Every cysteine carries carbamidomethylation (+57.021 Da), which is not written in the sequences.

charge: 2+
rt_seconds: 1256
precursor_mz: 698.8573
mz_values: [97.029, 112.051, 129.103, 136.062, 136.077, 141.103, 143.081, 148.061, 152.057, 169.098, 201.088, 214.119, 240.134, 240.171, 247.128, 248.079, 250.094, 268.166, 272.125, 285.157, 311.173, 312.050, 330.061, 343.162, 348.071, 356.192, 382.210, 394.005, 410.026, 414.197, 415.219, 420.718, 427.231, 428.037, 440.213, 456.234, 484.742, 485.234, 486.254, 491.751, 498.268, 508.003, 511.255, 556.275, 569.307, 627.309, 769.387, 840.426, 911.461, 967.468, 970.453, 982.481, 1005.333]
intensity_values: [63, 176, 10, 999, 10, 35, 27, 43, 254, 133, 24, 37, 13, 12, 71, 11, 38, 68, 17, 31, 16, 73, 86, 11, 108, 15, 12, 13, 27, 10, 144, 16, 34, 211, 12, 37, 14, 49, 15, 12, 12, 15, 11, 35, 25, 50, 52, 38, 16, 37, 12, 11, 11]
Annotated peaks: b2 143.081; y1 148.061; b3 214.119; y2 247.128; b4 285.157; b5 414.197; y4 415.219; b6 485.234; y5 486.254; b7 556.275; b8 627.309; b10 769.387; b11 840.426; b12 911.461; b13 982.481
Proposed sequence: AAAAEAAAAAAAAPAVE 99%
Modified residues: none
Calculated monoisotopic mass: 1395.6994 Da
Error: +0.5 ppm
Protein match: Small ribosomal subunit protein bS16 (rpsP, B8GVS9)
Protein's organism: Caulobacter vibrioides
Precursor neutral mass: 1395.700 Da
Residues whose order the peaks leave open: P14-A15

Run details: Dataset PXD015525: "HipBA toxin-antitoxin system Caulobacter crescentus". The material is from Caulobacter vibrioides NA1000. Sample details: strain: NA1000; material: cells; genotype: wild type; time: exponential phase; medium: PYE; extract: SCX fraction, IMAC phosphopeptide enrichment. Digest: trypsin. Instrument: Q Exactive (fragmentation by HCD).